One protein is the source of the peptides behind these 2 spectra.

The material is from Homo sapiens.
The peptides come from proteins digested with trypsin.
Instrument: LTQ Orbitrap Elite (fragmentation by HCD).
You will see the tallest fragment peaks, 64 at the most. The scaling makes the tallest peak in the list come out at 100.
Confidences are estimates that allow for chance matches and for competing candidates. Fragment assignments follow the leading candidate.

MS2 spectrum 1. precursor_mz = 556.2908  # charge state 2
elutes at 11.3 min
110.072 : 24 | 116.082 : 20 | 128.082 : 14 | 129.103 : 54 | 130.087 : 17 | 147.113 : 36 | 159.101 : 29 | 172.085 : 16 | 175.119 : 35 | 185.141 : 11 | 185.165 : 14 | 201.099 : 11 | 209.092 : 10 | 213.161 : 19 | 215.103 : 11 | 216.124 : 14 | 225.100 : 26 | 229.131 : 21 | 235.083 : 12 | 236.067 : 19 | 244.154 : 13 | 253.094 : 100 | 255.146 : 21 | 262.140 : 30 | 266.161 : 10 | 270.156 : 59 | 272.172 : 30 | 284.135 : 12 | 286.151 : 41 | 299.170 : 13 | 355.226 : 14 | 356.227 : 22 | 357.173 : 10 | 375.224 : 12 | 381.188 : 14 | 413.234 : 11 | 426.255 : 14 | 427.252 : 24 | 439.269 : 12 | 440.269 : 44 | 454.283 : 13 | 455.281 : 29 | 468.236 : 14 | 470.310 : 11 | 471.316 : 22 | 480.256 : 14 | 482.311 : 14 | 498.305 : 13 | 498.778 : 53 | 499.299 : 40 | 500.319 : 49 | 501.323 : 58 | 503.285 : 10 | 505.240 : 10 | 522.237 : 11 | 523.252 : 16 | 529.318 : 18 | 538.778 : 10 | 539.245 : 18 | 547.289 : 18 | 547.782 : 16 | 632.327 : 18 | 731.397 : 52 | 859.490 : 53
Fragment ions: b2 at 253.09; y1-H2O at 129.10; y8^2+ at 498.78; y7 at 859.49; y6 at 731.40; y1 at 147.11; y2 at 262.14; a2 at 225.10; imm H at 110.07; y5 at 632.33; parent-H2O^2+ at 547.29; y1-NH3 at 130.09; parent-NH3^2+ at 547.78; b4 at 480.26; b3 at 381.19; y3 at 375.22; b2-H2O at 235.08; y4 at 503.29
Candidate: DHKVEQLDK
Conf.: near certain, 99%
Other contenders: none in contention

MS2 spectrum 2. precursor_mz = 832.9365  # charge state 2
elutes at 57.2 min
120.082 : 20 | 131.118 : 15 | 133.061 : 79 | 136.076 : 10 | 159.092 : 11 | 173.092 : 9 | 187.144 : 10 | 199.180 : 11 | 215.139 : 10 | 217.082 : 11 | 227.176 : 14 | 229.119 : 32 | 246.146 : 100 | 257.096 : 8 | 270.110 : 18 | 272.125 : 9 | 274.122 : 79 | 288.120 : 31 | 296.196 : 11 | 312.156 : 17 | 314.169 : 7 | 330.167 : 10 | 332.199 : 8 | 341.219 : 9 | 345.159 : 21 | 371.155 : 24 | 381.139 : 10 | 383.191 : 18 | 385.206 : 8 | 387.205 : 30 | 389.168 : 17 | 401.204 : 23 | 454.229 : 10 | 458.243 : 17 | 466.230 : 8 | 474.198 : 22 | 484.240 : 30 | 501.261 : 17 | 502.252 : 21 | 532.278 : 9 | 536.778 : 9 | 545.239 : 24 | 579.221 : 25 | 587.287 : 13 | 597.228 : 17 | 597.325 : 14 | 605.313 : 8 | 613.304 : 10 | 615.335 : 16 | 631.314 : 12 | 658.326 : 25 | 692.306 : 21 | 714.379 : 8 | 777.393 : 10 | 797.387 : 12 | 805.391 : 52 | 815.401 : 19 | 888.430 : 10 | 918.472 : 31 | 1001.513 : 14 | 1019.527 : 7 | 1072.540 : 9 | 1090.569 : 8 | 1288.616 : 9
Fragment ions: y2 at 246.15; b2 at 274.12; y1 at 133.06; b7 at 805.39; y2-NH3 at 229.12; int(TAD) at 288.12; b8 at 918.47; b3 at 387.21; b6 at 658.33; int(LTAD) at 401.20; int(C[+57.0215]LA) at 345.16; imm F at 120.08; int(TAD-H2O) at 270.11; int(TADT) at 389.17; b4 at 458.24; int(DTI-H2O) at 312.16; int(IL) at 227.18; b9-H2O at 1001.51; b5 at 587.29; int(IL-CO) at 199.18; int(DT) at 217.08; int(LT) at 215.14; int(LT-CO) at 187.14; int(DTI) at 330.17; a7 at 777.39; int(TA) at 173.09; int(AEA) at 272.13; b12-H2O at 1288.62; b10-H2O at 1072.54; y3-H2O at 341.22; b10 at 1090.57; int(LAEA) at 385.21; int(AFL) at 332.20; b9 at 1019.53; int(LAE) at 314.17
Candidate: IC[+57.0215]LAEAFLTADTILN
Conf.: near certain, 99%
Other contenders: none in contention

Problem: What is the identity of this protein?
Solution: Adenylosuccinate lyase (ADSL, P30566).

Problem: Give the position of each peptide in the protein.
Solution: DHKVEQLDK (216-224), ICLAEAFLTADTILN (339-353).

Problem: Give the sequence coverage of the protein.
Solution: The peptides cover 24 of the 484 residues, i.e. 5%.